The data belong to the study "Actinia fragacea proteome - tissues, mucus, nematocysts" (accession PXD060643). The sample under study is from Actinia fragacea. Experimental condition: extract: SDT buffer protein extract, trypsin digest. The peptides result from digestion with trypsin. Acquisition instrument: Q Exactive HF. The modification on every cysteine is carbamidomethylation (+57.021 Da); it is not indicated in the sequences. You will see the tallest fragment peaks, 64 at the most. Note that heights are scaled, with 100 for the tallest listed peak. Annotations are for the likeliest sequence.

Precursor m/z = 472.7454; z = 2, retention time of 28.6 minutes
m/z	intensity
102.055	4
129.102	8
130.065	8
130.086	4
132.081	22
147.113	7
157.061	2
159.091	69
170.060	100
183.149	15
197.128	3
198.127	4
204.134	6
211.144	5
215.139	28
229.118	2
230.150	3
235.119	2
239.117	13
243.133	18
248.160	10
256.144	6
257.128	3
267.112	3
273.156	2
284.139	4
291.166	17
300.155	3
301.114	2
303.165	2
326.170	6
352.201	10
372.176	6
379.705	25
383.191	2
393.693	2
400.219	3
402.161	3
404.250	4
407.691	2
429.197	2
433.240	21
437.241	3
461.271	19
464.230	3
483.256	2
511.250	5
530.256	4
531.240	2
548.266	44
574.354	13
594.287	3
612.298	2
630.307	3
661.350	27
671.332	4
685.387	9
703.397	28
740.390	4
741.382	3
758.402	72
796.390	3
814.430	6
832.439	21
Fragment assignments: 129.102 y1-H2O, 130.086 y1-NH3, 147.113 y1, 159.091 W immonium, 183.149 internal PI-CO, 211.144 internal PI, 229.118 internal ID, 230.150 y2-H2O, 248.160 y2, 256.144 a2, 284.139 b2, 301.114 internal DGQ, 326.170 internal PID, 379.705 y7^2+, 383.191 internal PIDG, 402.161 internal DGQT, 433.240 y4, 464.230 parent-NH3^2+, 511.250 internal PIDGQ, 530.256 y5-H2O, 531.240 y5-NH3, 548.266 y5, 612.298 internal PIDGQT, 661.350 y6, 740.390 y7-H2O, 741.382 y7-NH3, 758.402 y7
Peptide candidates:
- WPIDGQTK (0.99)
Formula: C43H65N11O13
Calculated monoisotopic mass: 943.4763 Da
Mass error: -0.1 ppm
Matched intensity: 49%
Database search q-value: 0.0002
Source protein: Endothelin-converting enzyme 1-like (LOC116308221, A0A6P8J499)
Neutral mass: 943.476 Da